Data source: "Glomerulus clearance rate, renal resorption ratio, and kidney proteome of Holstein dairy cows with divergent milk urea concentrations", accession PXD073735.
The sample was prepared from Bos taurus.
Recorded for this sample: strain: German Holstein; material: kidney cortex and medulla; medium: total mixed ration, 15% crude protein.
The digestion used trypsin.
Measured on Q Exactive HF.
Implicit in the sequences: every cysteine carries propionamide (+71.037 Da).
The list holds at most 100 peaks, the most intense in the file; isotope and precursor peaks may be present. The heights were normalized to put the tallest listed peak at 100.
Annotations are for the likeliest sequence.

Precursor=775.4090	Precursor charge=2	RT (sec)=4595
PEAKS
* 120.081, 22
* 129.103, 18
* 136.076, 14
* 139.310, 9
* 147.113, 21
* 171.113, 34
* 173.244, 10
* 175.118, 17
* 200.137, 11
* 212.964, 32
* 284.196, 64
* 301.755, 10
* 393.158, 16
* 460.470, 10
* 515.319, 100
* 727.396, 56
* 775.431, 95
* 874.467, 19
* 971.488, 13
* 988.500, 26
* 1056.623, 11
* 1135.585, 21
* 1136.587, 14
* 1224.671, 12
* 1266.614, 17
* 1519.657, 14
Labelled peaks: 147.11 y1, 515.32 y5, 727.40 y7, 874.47 y8, 988.50 y9, 1135.59 y10, 1266.61 y11, 171.11 b2, 284.20 b3, 129.10 y1-H2O, 971.49 y9-NH3, 393.16 internal MFN, 120.08 F immonium, 1136.59 y10 isotope
Proposed peptide: VAIMFNFPDPATVK, 99%
Elemental formula: C73H112N16O19S; Theoretical neutral mass: 1548.8010 Da; Precursor mass error: +1.6 ppm; Share of listed intensity explained: 64%; Cleavages seen: 8 of 13; Source protein: Lipopolysaccharide-responsive and beige-like anchor protein (LRBA, A0A3Q1MGD3); Species: Bos taurus; Neutral mass: 1548.803 Da